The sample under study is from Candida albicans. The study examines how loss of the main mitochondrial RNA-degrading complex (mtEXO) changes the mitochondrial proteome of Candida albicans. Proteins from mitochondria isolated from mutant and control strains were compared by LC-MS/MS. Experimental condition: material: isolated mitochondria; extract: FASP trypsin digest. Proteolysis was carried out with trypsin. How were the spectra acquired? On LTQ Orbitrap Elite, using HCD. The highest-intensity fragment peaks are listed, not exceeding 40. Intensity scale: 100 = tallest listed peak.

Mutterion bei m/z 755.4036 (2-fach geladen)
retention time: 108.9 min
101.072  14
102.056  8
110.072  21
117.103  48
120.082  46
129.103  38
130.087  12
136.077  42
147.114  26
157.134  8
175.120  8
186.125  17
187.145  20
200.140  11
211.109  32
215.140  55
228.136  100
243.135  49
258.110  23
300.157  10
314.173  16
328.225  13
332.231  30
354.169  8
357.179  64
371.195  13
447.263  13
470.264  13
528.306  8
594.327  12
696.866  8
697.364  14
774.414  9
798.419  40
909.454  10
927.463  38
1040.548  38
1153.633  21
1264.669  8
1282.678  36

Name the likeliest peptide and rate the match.
VQELLEGFFDGKK
Match probability: 0.99

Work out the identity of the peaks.
147.114 is y1; 332.231 is y3; 447.263 is y4; 594.327 is y5; 798.419 is y7; 927.463 is y8; 1040.548 is y9; 1153.633 is y10; 1282.678 is y11; 228.136 is b2; 357.179 is b3; 470.264 is b4; 129.103 is y1-H2O; 130.087 is y1-NH3; 909.454 is y8-H2O; 1264.669 is y11-H2O; 696.866 is y12-H2O^2+; 697.364 is y12-NH3^2+; 211.109 is b2-NH3; 200.140 is a2; 186.125 is internal-GK; 215.140 is internal-EL-CO; 243.135 is internal-EL; 258.110 is internal-QE; 300.157 is internal-LEG; 371.195 is internal-QEL; 101.072 is imm. Q; 102.056 is imm. E; 120.082 is imm. F

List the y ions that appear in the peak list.
y1, y3, y4, y5, y7, y8, y9, y10 and y11.